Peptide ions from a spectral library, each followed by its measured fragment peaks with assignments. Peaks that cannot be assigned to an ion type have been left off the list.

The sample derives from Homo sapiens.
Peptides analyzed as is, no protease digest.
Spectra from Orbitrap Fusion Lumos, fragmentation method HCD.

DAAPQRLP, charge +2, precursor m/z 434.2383
116.071 = 8 <y1>, 159.076 = 38 <a2>, 187.071 = 55 <b2>, 226.118 = 4 <PQ internal>, 258.109 = 7 <b3>
297.174 = 7 <y5-NH3++>, 305.687 = 63 <y5++>, 341.205 = 3 <y6++>, 382.219 = 8 <PQR internal>, 385.255 = 6 <y3>
495.304 = 8 <y4-H2O>, 513.315 = 22 <y4>, 610.367 = 100 <y5>, 639.318 = 5 <b6>, 681.405 = 14 <y6>
ID confidence: 99%

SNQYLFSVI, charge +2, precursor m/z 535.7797
120.081 = 35 <Imm-F>, 132.102 = 100 <y1>, 202.083 = 14 <b2>, 231.170 = 39 <y2>, 330.141 = 36 <b3>
476.175 = 14 <b4-NH3>, 493.205 = 55 <b4>, 589.261 = 17 <b5-NH3>, 606.288 = 40 <b5>, 736.333 = 13 <b6-NH3>
822.378 = 15 <b7-H2O>, 840.388 = 15 <b7>
ID confidence: 99%

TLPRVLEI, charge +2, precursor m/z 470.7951
132.102 = 9 <y1>, 187.144 = 67 <a2>, 197.128 = 3 <b2-H2O>, 215.139 = 10 <b2>, 243.134 = 6 <y2-H2O>
254.161 = 2 <PR internal>, 284.184 = 2 <b5++>, 353.229 = 1 <PRV internal>, 354.723 = 1 <y6-H2O++>, 363.729 = 3 <y6++>
466.314 = 5 <LPRV internal>, 567.363 = 3 <b5>, 595.357 = 16 <PRVLE internal>, 629.399 = 1 <y5>, 652.452 = 2 <a6>
680.448 = 4 <b6>, 708.442 = 2 <y6-H2O>, 709.429 = 2 <y6-NH3>, 726.451 = 100 <y6>, 781.492 = 2 <a7>
809.485 = 9 <b7>
ID confidence: 99%

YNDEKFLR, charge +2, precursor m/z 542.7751
120.081 = 16 <Imm-F>, 136.076 = 100 <Imm-Y>, 175.119 = 20 <y1>, 250.118 = 8 <a2>, 261.087 = 10 <b2-NH3>
278.114 = 18 <b2>, 288.203 = 11 <y2>, 337.702 = 8 <y5-H2O++>, 393.141 = 15 <b3>, 404.222 = 22 <y6++>
435.271 = 37 <y3>, 452.731 = 12 <y7-NH3++>, 461.243 = 52 <y7++>, 533.771 = 13 <precursor-H2O++>, 534.263 = 22 <precursor-NH3++>
563.367 = 36 <y4>, 692.409 = 39 <y5>, 789.426 = 9 <y6-H2O>, 807.437 = 88 <y6>, 904.453 = 26 <y7-NH3>
921.480 = 44 <y7>
ID confidence: 99%

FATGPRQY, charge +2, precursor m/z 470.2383
120.081 = 65 <Imm-F>, 136.076 = 27 <Imm-Y>, 159.077 = 8 <TG internal>, 191.118 = 43 <a2>, 219.113 = 26 <b2>
387.699 = 11 <y7-H2O++>, 461.231 = 9 <precursor-H2O++>, 563.294 = 25 <y4>, 620.316 = 48 <y5>, 721.360 = 100 <y6>
774.387 = 10 <y7-H2O>, 792.397 = 28 <y7>
ID confidence: 99%